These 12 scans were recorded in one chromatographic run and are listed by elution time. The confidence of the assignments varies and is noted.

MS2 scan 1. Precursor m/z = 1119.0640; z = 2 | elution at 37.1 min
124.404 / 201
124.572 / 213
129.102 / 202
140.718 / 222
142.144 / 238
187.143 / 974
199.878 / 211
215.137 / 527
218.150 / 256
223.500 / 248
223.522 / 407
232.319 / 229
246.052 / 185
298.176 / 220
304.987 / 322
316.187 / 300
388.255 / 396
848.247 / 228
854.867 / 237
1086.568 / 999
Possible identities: {"TITVSQDEGVRPSTTM(ox)QGLAK with an M+2 precursor": "55%"}
Observed mass: 2236.113 Da (M+2 peak)
Fragment assignments: y2 at 218.150, y4 at 388.255, b2 at 215.137, b3 at 316.187, y1-18 at 129.102, b3-18 at 298.176, a2 at 187.143

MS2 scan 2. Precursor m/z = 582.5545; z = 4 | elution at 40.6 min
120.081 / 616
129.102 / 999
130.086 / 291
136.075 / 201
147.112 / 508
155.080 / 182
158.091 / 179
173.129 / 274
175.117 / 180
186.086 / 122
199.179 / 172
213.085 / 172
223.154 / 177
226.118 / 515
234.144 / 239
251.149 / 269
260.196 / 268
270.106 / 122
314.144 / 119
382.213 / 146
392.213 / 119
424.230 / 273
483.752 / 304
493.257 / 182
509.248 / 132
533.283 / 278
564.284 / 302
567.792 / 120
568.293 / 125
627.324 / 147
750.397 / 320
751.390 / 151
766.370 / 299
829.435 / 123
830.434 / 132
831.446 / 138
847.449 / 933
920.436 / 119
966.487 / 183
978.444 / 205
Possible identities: {"DKRPLSGPDVSTPQPGSLTSGTK with an M+2 precursor": "90%"}
From protein: Serine/threonine-protein kinase PAK 4 (Pak4, Q8BTW9)
Protein's organism: Mus musculus
Observed mass: 2326.189 Da (M+2 peak)
Fragment assignments: y1 at 147.112, y4 at 392.213, y5 at 493.257, y8 at 750.397, y9 at 847.449, y9^2 at 424.230, b9^2 at 483.752, b10^2 at 533.283, b12^2 at 627.324, y1-18 at 129.102, y1-17 at 130.086, y9-18 at 829.435, b2-18 at 226.118, b11-18^2 at 567.792, b11-17^2 at 568.293, internal-GP at 155.080, internal-PD at 213.085, internal-GPD at 270.106, y9-18 isotope at 830.434

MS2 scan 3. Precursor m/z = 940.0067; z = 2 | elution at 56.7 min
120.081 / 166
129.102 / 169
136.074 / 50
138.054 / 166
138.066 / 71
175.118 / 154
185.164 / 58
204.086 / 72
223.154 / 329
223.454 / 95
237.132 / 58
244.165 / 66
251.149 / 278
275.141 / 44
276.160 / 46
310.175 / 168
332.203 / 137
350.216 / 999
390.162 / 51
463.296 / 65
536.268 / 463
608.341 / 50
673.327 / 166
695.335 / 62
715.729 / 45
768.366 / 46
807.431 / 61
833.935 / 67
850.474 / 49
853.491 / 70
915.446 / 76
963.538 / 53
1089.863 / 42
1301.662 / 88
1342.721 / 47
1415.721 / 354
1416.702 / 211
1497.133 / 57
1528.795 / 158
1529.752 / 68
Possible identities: {"LVHINTTALLEHPEYK with an M+1 precursor": "99%"}
From protein: FAST kinase domain-containing protein 4 (Tbrg4, Q91YM4)
Protein's organism: Mus musculus
Observed mass: 1877.999 Da (M+1 peak)
Fragment assignments: y2 at 310.175, y4 at 536.268, y5 at 673.327, y7 at 915.446, y11 at 1301.662, y12 at 1415.721, y13 at 1528.795, b3 at 350.216, b4 at 463.296, b8 at 850.474, y1-18 at 129.102, b3-18 at 332.203, a2 at 185.164, internal-HI-28 at 223.154, internal-VH at 237.132, internal-HI at 251.149, internal-PEY at 390.162, imm Y at 136.074

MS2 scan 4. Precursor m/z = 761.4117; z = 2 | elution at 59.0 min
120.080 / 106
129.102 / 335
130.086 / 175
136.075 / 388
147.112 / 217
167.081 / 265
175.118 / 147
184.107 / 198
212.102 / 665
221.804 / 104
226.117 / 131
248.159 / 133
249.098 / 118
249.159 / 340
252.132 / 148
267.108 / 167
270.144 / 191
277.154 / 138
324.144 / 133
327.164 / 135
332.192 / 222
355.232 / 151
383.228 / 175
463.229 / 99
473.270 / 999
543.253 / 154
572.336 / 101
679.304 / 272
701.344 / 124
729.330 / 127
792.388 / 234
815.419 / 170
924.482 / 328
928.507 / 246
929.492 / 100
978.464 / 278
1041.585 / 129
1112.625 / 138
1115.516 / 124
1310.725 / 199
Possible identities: {"PNPTAILNEVPQTK": "99%"}
From protein: Splicing factor YJU2 (Yju2, Q9D6J3)
Protein's organism: Mus musculus
Observed mass: 1520.809 Da
Fragment assignments: y1 at 147.112, y2 at 248.159, y4 at 473.270, y5 at 572.336, y7 at 815.419, y8 at 928.507, y9 at 1041.585, y10 at 1112.625, y12 at 1310.725, b2 at 212.102, y1-18 at 129.102, y1-17 at 130.086, b5-18 at 463.229, a2 at 184.107, internal-PQ at 226.117, internal-PTA-18 at 252.132, internal-PTA at 270.144, internal-PQT at 327.164, internal-PTAI at 383.228

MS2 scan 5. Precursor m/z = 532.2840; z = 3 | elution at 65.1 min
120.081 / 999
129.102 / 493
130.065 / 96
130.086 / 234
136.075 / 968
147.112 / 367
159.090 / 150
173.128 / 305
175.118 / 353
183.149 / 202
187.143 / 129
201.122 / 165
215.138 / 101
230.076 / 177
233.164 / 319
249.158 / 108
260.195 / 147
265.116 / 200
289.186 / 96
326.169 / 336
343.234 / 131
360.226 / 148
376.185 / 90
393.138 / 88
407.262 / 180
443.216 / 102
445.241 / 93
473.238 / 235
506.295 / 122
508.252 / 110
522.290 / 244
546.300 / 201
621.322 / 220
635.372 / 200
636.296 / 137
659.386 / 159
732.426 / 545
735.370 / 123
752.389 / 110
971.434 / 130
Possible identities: {"KTLYN(deam)NQPIDFLK": "90%", "KTLYNN(deam)QPIDFLK": "5%"}
Localization is not certain.
From protein: Bleomycin hydrolase (Blmh, Q8R016)
Protein's organism: Mus musculus
Observed mass: 1593.830 Da
Fragment assignments (top candidate): y1 at 147.112, y2 at 260.195, y3 at 407.262, y4 at 522.290, y5 at 635.372, y6 at 732.426, b3 at 343.234, b4 at 506.295, b5 at 621.322, b6 at 735.370, y1-18 at 129.102, y1-17 at 130.086, internal-TL-28 at 187.143, internal-TL at 215.138, internal-N(deam)N at 230.076, internal-PID at 326.169, internal-IDF at 376.185, internal-YN(deam)N at 393.138, internal-PIDF at 473.238, imm F at 120.081, imm Y at 136.075

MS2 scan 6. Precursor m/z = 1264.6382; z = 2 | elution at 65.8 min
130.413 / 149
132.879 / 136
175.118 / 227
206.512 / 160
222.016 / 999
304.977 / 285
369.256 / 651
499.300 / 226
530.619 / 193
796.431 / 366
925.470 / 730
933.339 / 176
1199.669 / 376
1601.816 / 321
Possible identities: {"VLRPPGGGSNFSLGFDEPAEQPVR with an M+2 precursor": "60%"}
Observed mass: 2527.262 Da (M+2 peak)
Fragment assignments: y1 at 175.118, y4 at 499.300, y7 at 796.431, y8 at 925.470, b3 at 369.256, b16 at 1601.816

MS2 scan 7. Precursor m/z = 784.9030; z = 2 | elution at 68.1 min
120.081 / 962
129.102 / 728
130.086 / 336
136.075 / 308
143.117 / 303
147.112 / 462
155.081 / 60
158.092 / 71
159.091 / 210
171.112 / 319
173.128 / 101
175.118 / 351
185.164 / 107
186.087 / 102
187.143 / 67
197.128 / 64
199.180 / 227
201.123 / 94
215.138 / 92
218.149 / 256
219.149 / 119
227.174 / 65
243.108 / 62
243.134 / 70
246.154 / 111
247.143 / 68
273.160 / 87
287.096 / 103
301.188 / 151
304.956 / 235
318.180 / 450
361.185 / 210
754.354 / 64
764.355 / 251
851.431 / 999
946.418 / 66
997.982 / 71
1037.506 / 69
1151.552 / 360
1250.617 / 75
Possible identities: {"AVFVNWPHLEEAR with an M+1 precursor": "99%"}
From protein: 5'-3' exoribonuclease 1 (Xrn1, P97789)
Protein's organism: Mus musculus
Observed mass: 1567.791 Da (M+1 peak)
Fragment assignments: y1 at 175.118, y2 at 246.154, y7 at 851.431, y8 at 1037.506, y9 at 1151.552, y10 at 1250.617, b2 at 171.112, b3 at 318.180, y1-17 at 158.092, a2 at 143.117, internal-LE-28 at 215.138, internal-VF-28 at 219.149, internal-LE at 243.134, internal-VF at 247.143, internal-FVN at 361.185, imm F at 120.081, imm W at 159.091

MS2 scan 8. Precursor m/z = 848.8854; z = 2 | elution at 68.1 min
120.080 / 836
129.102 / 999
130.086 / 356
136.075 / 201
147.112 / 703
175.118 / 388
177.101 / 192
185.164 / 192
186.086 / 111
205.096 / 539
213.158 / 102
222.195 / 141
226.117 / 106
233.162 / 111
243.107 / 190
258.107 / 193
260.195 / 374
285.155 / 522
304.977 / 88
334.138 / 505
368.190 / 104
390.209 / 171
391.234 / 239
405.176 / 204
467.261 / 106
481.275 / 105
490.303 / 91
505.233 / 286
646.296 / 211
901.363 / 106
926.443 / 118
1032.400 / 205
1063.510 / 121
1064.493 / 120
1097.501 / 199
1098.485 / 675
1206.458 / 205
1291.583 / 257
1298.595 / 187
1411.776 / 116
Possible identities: {"FGEAPMHFC(cam)EVMLK with an M+1 precursor": "99%"}
From protein: Anaphase-promoting complex subunit 2 (Anapc2, Q8BZQ7)
Protein's organism: Mus musculus
Observed mass: 1695.756 Da (M+1 peak)
Fragment assignments: y1 at 147.112, y2 at 260.195, y3 at 391.234, y4 at 490.303, y7 at 926.443, y8 at 1063.510, y10 at 1291.583, y10^2 at 646.296, b2 at 205.096, b3 at 334.138, b4 at 405.176, b10 at 1206.458, y1-18 at 129.102, y1-17 at 130.086, a2 at 177.101, internal-GEA at 258.107, imm F at 120.080

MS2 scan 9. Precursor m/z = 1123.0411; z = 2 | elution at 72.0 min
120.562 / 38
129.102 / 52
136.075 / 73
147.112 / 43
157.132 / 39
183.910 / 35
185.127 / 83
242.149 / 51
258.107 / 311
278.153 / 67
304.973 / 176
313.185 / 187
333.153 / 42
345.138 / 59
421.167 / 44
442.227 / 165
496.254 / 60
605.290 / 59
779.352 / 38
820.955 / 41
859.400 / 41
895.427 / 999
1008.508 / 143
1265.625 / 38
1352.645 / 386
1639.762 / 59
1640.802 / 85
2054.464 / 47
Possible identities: {"ALQEYSSISEQLPSTNFAMK with an M+1 precursor": "99%"}
Observed mass: 2244.068 Da (M+1 peak)
Fragment assignments: y1 at 147.112, y2 at 278.153, y4 at 496.254, y8 at 895.427, y9 at 1008.508, y11 at 1265.625, y12 at 1352.645, y15 at 1639.762, b2 at 185.127, b3 at 313.185, b4 at 442.227, b5 at 605.290, b7 at 779.352, y1-18 at 129.102, a2 at 157.132, internal-LQ at 242.149, internal-QE at 258.107, internal-NFA at 333.153, internal-SEQ at 345.138, internal-QEY at 421.167, imm Y at 136.075

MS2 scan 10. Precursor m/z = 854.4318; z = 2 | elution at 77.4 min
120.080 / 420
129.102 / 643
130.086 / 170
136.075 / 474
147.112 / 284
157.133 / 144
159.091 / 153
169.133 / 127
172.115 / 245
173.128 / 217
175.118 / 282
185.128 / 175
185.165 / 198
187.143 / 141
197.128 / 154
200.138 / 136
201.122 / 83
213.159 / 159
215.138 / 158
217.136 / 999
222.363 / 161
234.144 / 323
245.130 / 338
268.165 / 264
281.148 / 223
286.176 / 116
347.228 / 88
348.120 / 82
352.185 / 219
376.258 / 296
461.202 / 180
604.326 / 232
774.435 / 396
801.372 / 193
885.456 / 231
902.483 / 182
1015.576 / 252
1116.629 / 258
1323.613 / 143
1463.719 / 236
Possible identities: {"MLTDMTLQGIEQISK": "99%"}
From protein: DNA-directed RNA polymerase II subunit RPB1 (Polr2a, P08775)
Protein's organism: Mus musculus
Observed mass: 1706.849 Da
Termini: one end was not made by the enzyme
Fragment assignments: y1 at 147.112, y2 at 234.144, y3 at 347.228, y5 at 604.326, y7 at 774.435, y8 at 902.483, y9 at 1015.576, y10 at 1116.629, y13 at 1463.719, b2 at 245.130, b4 at 461.202, y1-18 at 129.102, y1-17 at 130.086, y8-17 at 885.456, a2 at 217.136, internal-IS-28 at 173.128, internal-LT-28 at 187.143, internal-LT-18 at 197.128, internal-IS at 201.122, internal-LT at 215.138, internal-TDM at 348.120

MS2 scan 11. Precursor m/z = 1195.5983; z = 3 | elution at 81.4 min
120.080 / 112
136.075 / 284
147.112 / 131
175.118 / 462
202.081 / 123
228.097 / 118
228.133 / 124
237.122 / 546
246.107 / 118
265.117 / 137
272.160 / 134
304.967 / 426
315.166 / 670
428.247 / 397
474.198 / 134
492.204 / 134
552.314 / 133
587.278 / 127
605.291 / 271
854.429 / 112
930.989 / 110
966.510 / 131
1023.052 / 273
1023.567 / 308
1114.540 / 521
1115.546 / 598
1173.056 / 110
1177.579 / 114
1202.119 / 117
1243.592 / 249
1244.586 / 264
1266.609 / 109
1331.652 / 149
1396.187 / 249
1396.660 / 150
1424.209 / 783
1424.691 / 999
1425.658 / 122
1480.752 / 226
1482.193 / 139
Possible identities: {"TYSTGLLGGAMENQDIAANYRDENSQLVAIVLR with an M+2 precursor": "85%"}
From protein: DDB1- and CUL4-associated factor 1 (Dcaf1, Q80TR8)
Protein's organism: Mus musculus
Observed mass: 3583.773 Da (M+2 peak)
Fragment assignments: y1 at 175.118, y16^2 at 930.989, y17^2 at 966.510, y18^2 at 1023.052, y23^2 at 1331.652, y26^2 at 1424.209, y27^2 at 1480.752, b2 at 265.117, b5-18 at 492.204, b6-18 at 605.291, a2 at 237.122, internal-STG-18 at 228.097, internal-LGG at 228.133, internal-STG at 246.107, internal-TGL at 272.160, internal-SQLV at 428.247, imm Y at 136.075

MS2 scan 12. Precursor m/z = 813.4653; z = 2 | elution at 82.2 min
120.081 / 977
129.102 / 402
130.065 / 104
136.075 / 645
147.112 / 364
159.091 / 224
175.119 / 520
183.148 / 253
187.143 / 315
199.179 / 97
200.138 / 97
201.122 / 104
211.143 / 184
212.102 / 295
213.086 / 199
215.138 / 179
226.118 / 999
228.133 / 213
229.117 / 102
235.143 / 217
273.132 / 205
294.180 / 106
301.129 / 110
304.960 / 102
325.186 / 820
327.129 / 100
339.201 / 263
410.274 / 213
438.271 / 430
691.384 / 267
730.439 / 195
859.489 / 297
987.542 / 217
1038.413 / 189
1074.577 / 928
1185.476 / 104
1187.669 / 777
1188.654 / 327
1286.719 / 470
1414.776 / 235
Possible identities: {"IPQVLSQEVTELLR with an M+1 precursor": "99%"}
From protein: Wee1-like protein kinase (Wee1, P47810)
Protein's organism: Mus musculus
Observed mass: 1624.916 Da (M+1 peak)
Fragment assignments: y1 at 175.119, y6 at 730.439, y7 at 859.489, y8 at 987.542, y9 at 1074.577, y10 at 1187.669, y11 at 1286.719, y12 at 1414.776, b2 at 211.143, b3 at 339.201, b4 at 438.271, a2 at 183.148, a4 at 410.274, internal-PQV at 325.186

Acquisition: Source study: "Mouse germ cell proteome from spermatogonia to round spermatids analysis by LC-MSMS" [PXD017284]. The biological material was derived from Mus musculus. Experimental condition: material: male germ cells; fraction: fraction 3. Enzyme: trypsin. Instrument: Q Exactive HF; fragmentation: HCD.